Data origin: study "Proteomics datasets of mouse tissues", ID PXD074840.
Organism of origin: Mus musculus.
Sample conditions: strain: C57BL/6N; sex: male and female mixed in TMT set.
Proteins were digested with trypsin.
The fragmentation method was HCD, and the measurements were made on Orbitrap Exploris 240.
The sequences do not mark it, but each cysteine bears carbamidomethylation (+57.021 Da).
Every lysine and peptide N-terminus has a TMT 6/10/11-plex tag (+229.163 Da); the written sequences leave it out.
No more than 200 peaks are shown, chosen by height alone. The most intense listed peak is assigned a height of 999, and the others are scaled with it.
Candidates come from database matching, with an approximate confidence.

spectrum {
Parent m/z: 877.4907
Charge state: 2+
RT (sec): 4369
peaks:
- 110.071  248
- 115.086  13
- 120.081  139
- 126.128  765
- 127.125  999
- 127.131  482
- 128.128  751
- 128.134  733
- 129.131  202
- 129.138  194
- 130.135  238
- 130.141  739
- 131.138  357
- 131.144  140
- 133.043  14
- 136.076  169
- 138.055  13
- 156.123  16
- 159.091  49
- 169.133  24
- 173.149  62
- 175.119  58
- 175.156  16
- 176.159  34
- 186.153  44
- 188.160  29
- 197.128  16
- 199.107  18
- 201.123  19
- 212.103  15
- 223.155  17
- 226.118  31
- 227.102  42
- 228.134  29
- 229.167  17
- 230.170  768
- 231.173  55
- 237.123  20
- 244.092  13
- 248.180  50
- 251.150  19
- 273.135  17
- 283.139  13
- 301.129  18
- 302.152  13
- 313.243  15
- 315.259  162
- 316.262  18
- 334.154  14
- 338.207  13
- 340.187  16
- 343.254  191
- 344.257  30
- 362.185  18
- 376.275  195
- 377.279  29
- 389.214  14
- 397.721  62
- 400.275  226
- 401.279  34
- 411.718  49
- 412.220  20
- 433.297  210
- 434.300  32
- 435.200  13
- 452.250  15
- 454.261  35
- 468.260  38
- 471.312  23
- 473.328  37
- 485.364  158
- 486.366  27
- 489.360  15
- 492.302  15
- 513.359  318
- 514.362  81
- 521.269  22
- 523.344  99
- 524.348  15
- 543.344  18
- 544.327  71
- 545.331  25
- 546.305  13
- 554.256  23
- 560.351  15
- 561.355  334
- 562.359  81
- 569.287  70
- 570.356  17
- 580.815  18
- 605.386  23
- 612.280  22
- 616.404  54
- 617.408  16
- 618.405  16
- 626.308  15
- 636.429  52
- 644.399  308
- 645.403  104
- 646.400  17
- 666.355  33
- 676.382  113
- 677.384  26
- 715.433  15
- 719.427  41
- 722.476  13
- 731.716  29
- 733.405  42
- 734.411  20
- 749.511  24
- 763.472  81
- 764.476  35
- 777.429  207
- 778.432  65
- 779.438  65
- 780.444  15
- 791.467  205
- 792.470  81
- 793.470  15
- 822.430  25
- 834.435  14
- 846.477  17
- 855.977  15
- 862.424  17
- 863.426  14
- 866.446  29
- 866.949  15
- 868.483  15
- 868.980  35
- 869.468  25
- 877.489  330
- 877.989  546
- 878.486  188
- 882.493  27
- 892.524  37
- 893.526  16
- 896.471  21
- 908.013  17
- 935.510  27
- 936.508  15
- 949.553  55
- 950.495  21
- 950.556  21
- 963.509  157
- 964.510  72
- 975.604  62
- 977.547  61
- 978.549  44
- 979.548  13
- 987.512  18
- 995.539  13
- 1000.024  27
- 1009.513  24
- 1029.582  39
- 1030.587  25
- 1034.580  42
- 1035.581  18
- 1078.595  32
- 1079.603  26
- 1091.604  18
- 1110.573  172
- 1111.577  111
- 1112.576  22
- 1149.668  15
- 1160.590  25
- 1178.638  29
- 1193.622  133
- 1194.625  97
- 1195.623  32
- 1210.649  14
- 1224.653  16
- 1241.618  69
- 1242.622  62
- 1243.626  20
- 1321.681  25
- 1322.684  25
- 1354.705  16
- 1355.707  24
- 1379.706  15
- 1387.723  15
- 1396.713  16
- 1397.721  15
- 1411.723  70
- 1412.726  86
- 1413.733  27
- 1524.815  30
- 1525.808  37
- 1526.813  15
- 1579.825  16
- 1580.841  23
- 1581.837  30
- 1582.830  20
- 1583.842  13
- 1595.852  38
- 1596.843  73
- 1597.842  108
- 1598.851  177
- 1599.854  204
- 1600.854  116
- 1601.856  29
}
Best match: LGLMFWTDQGK
Assignment confidence: 0.99
PTMs: only the fixed ones; Elemental formula: C76[13C]8H130N16[15N]2O20S; Monoisotopic mass: 1752.9639 Da; Cleavages seen: 10 of 10; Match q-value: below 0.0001; Precursor neutral mass: 1752.967 Da
Fragment matches: 127.125: reporter ion, 230.170: tag ion, 126.128: reporter ion, 128.128: reporter ion, 130.141: reporter ion, 128.134: reporter ion, 877.989: prec^2 13C, 127.131: reporter ion, 131.138: reporter ion, 561.355: y(3), 877.489: prec^2, 513.359: b(3), 644.399: b(4), 130.135: reporter ion, 400.275: b(2), 433.297: y(2), 777.429: y(5), 791.467: b(5), 129.131: reporter ion, 376.275: y(1), 129.138: reporter ion, 343.254: b(1), 878.486: prec^2 13C2, 1110.573: y(7), 315.259: a(1), 485.364: a(3), 963.509: y(6), 131.144: reporter ion, 120.081: Imm-F, 1193.622: b(8), 676.382: y(4), 1111.577: y(7) 13C, 645.403: b(4) 13C, 1194.625: b(8) 13C, 1412.726: y(10) 13C, 562.359: y(3) 13C, 763.472: a(5), 792.470: b(5) 13C, 514.362: b(3) 13C, 964.510: y(6) 13C, 544.327: y(3)-17, 1411.723: y(10), 1241.618: y(8), 778.432: y(5) 13C, 779.438: y(5) 13C2, 1242.622: y(8) 13C, 977.547: b(6), 949.553: a(6), 231.173: tag ion 13C, 616.404: a(4), 159.091: Imm-W, 978.549: b(6) 13C, 868.980: prec-17^2, 764.476: a(5) 13C, 401.279: b(2) 13C, 434.300: y(2) 13C, 1078.595: b(7), 1195.623: b(8) 13C2, 344.257: b(1) 13C, 377.279: y(1) 13C, 486.366: a(3) 13C, 1413.733: y(10) 13C2, 1079.603: b(7) 13C, 677.384: y(4) 13C, 545.331: y(3)-17 13C, 1322.684: b(9) 13C, 1321.681: b(9), 1355.707: y(9) 13C, 1112.576: y(7) 13C2, 950.556: a(6) 13C, 1243.626: y(8) 13C2, 316.262: a(1) 13C, 543.344: y(3)-18, 1354.705: y(9), 617.408: a(4) 13C, 780.444: y(5) 13C3, 793.470: b(5) 13C2, 868.483: prec-18^2, 334.154: int. FW, 979.548: b(6) 13C2, 435.200: int. FWT, 302.152: int. GLM, 244.092: int. DQ
Likely also present: LQFDYVDLYLIHYPM[+15.9949]ALKPGEENFPVDEHGK (5+, m/z 877.06): 471.312: b(2), 570.356: y(3), 733.405: b(4), 896.471: b(5), 995.539: b(6)